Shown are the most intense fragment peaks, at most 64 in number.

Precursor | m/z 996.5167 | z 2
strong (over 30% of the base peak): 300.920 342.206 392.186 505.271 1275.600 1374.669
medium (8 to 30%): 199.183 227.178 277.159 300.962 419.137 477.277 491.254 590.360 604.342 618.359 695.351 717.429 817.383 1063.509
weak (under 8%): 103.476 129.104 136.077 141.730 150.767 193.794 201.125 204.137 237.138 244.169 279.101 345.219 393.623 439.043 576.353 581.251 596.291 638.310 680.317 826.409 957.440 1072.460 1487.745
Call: LLDYIVPDFVHVMMDGK
Confidence: 99%
Modifications: none | Formula: C92H142N20O25S2 | Calculated mass: 1990.9896 Da | Matched intensity: 74% | Bonds covered: 10 of 16 | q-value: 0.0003
Peak annotations: y2 204.137 | y5 581.251 | y6 680.317 | y7 817.383 | y9 1063.509 | y11 1275.600 | y11 2+ 638.310 | y12 1374.669 | y13 1487.745 | b2 227.178 | b3 342.206 | b4 505.271 | b5 618.359 | b6 717.429 | y1-H2O 129.104 | a2 199.183 | a4 477.277 | a5 590.360 | int VH 237.138 | int YI 277.159 | int DY 279.101 | int LDY 392.186 | int DYIV 491.254 | int PDFVH 596.291 | immonium Y 136.077

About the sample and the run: Conditions of this sample: material: bacterial cells; medium: meat simulation medium; time: exponential growth phase. Protein digestion was performed with trypsin. Instrument: Q Exactive HF-X; fragmentation: HCD.